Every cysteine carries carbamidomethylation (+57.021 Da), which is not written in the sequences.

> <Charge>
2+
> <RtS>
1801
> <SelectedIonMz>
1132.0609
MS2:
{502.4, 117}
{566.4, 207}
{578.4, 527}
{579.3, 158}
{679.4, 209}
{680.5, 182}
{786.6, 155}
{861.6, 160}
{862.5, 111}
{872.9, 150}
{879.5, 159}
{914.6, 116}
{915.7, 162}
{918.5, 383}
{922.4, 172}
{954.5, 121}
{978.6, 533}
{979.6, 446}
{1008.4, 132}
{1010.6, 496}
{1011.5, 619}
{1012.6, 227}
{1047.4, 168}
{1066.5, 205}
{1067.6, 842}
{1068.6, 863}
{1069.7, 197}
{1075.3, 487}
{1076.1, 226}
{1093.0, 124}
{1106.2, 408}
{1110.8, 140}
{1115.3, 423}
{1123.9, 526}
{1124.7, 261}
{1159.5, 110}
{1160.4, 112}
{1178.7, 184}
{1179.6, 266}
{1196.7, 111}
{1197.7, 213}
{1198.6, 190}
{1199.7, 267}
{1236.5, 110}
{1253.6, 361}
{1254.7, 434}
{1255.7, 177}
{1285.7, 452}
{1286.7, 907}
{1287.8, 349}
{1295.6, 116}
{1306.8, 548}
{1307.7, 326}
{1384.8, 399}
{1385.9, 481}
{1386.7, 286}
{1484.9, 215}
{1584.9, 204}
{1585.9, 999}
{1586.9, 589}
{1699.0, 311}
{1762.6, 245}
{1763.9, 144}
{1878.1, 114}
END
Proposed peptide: DANGAHITVVSMGPPQADDVLR
Chance of being right: 90%
Alternatives: none
Modifications: none | Monoisotopic mass: 2262.1063 Da | Share of listed intensity explained: 25% | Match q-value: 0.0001 | Protein: Electron transfer flavoprotein small subunit (B2M23_01175, A0AAC9W1U6) | Residues: 50-71 | Species: Eubacterium limosum
Annotated peaks:
502.4	y4
566.4	b6
679.4	b7
861.6	b9-H2O
879.5	b9
978.6	b10
1010.6	y9
1067.6	y10
1178.7	b12-H2O
1179.6	b12-NH3
1196.7	b12
1198.6	y11
1236.5	b13-NH3
1253.6	b13
1285.7	y12
1384.8	y13
1584.9	y15

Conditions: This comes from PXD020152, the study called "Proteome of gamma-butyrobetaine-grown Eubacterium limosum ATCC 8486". The sample was sourced from Eubacterium limosum. Sample conditions: strain: ATCC 8486; genome: CP019962.1; material: cells; treatment: gamma-butyrobetaine as growth substrate; dose: 50 mM; medium: defined anaerobic low salt medium. Digestion enzyme: trypsin. MS used: Orbitrap Fusion. The fragment scans are low resolution (about ±0.5 m/z).